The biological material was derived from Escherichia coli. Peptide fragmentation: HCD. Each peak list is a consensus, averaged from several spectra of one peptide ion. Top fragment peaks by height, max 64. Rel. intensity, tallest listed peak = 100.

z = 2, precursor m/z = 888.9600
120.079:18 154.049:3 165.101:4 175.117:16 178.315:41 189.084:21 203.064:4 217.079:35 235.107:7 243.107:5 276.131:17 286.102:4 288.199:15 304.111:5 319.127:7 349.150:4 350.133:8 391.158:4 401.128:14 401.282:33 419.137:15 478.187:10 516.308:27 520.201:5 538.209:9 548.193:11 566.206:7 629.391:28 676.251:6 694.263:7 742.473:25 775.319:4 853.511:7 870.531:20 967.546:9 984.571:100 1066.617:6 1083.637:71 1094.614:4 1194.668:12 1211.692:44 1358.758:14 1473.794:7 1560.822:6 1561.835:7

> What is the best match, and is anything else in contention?
SESDFQVNQLLDILR - 0.99

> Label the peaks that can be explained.
y1+ (175.117) | y2+ (288.199) | y3+ (401.282) | y4+ (516.308) | y5+ (629.391) | y6+ (742.473) | y7+ (870.531) | y8+ (984.571) | y9+ (1083.637) | y10+ (1211.692) | y11+ (1358.758) | y12+ (1473.794) | y13+ (1560.822) | b2+ (217.079) | b3+ (304.111) | b4+ (419.137) | b5+ (566.206) | b6+ (694.263) | y7-NH3+ (853.511) | y8-NH3+ (967.546) | y9-NH3+ (1066.617) | y10-NH3+ (1194.668) | b3-H2O+ (286.102) | b4-H2O+ (401.128) | b5-H2O+ (548.193) | b6-H2O+ (676.251) | b7-H2O+ (775.319) | a2+ (189.084) | a5+ (538.209) | internal SD (203.064) | internal NQ (243.107) | internal FQ (276.131) | internal SDF (350.133) | internal DFQ (391.158) | internal SDFQ (478.187) | imm(F) (120.079) | y13+ isotope (1561.835)

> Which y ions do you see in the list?
y1, y2, y3, y4, y5, y6, y7, y8, y9, y10, y11, y12 and y13.

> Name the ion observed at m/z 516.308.
m/z 516.308: y4+, the last 4 residues (DILR), charge 1+.